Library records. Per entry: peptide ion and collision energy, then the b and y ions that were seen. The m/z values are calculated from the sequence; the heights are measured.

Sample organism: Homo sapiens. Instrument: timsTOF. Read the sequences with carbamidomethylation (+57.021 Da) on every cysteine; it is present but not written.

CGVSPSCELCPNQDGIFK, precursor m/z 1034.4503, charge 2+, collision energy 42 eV
294.181=100.0 = y(2)+
404.160=75.0 = b(4)+
579.314=38.2 = y(5)+
588.245=34.2 = b(6)+
877.318=57.9 = b(8)+
918.468=57.9 = y(8)+
1078.499=48.7 = y(9)+
1604.614=59.2 = b(14)+

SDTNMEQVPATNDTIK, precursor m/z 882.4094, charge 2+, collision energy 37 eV
418.157=8.6 = b(4)+
476.271=16.0 = y(4)+
549.197=24.4 = b(5)+
590.314=13.8 = y(5)+
678.240=14.7 = b(6)+
691.362=14.7 = y(6)+
762.399=16.3 = y(7)+
806.299=14.7 = b(7)+
859.452=100.0 = y(8)+
905.367=33.0 = b(8)+
958.520=14.9 = y(9)+
1002.420=16.9 = b(9)+
1073.457=10.1 = b(10)+
1086.579=9.2 = y(10)+
1215.622=9.7 = y(11)+
1346.662=18.5 = y(12)+
1460.705=10.5 = y(13)+

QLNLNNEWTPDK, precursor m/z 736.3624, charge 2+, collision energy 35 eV
242.150=54.9 = b(2)+
262.140=73.8 = y(2)+
356.193=59.5 = b(3)+
359.193=100.0 = y(3)+
460.240=73.8 = y(4)+
469.277=42.0 = b(4)+
583.320=24.6 = b(5)+
646.320=40.5 = y(5)+
775.362=21.0 = y(6)+
826.405=72.3 = b(7)+
889.405=44.1 = y(7)+
1003.448=79.5 = y(8)+
1012.485=29.2 = b(8)+
1113.532=12.8 = b(9)+
1116.532=24.6 = y(9)+
1230.575=27.7 = y(10)+
1343.659=23.6 = y(11)+

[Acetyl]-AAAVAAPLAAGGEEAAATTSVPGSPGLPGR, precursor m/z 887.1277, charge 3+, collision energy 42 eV
256.129=54.0 = b(3)+
329.193=42.1 = y(3)+
342.195=35.2 = y(7)++
355.198=56.0 = b(4)+
419.233=45.6 = y(9)++
426.235=83.2 = b(5)+
497.272=63.4 = b(6)+
499.299=42.6 = y(5)+
594.325=36.1 = b(7)+
596.352=18.3 = y(6)+
707.409=39.6 = b(8)+
740.405=36.1 = y(8)+
778.446=21.8 = b(9)+
837.458=100.0 = y(9)+
936.526=57.9 = y(10)+
1023.558=35.6 = y(11)+
1082.056=38.6 = y(24)++
1117.574=48.0 = y(25)++
1124.606=26.7 = y(12)+
1225.654=20.8 = y(13)+
1296.691=13.4 = y(14)+
1367.728=19.3 = y(15)+
1567.807=14.9 = y(17)+

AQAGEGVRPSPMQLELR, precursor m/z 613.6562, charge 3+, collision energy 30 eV
200.103=3.6 = b(2)+
271.140=3.4 = b(3)+
288.203=4.9 = y(2)+
417.246=1.6 = y(3)+
443.744=1.7 = y(7)++
457.204=2.9 = b(5)+
477.244=3.6 = b(10)++
530.330=1.5 = y(4)+
535.787=1.8 = y(9)++
591.290=3.6 = b(12)++
613.294=2.6 = b(7)+
613.837=6.5 = y(10)++
658.388=4.1 = y(5)+
663.372=4.8 = y(11)++
691.882=13.7 = y(12)++
756.404=3.9 = y(13)++
769.395=3.1 = b(8)+
776.383=2.9 = b(15)++
784.914=36.3 = y(14)++
789.429=3.3 = y(6)+
820.433=100.0 = y(15)++
884.462=5.9 = y(16)++
886.482=4.1 = y(7)+
953.480=1.4 = b(10)+
973.514=2.2 = y(8)+
1070.566=1.8 = y(9)+

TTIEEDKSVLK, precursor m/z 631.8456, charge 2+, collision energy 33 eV
260.197=19.3 = y(2)+
316.187=43.3 = b(3)+
359.265=29.0 = y(3)+
445.229=44.1 = b(4)+
446.297=33.6 = y(4)+
574.272=31.9 = b(5)+
574.392=10.5 = y(5)+
689.299=25.2 = b(6)+
689.419=24.4 = y(6)+
817.394=23.5 = b(7)+
818.462=100.0 = y(7)+
904.426=29.8 = b(8)+
947.504=27.3 = y(8)+
1003.494=29.8 = b(9)+
1060.589=36.1 = y(9)+
1116.578=34.0 = b(10)+
1161.636=21.9 = y(10)+

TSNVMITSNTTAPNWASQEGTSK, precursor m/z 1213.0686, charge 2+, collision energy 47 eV
392.214=86.9 = y(4)+
533.239=59.5 = b(5)+
646.323=59.5 = b(6)+
649.315=64.3 = y(6)+
736.347=44.0 = y(7)+
747.371=59.5 = b(7)+
1049.493=100.0 = b(10)+
1204.559=69.0 = y(11)+
1221.578=36.9 = b(12)+
1275.596=57.1 = y(12)+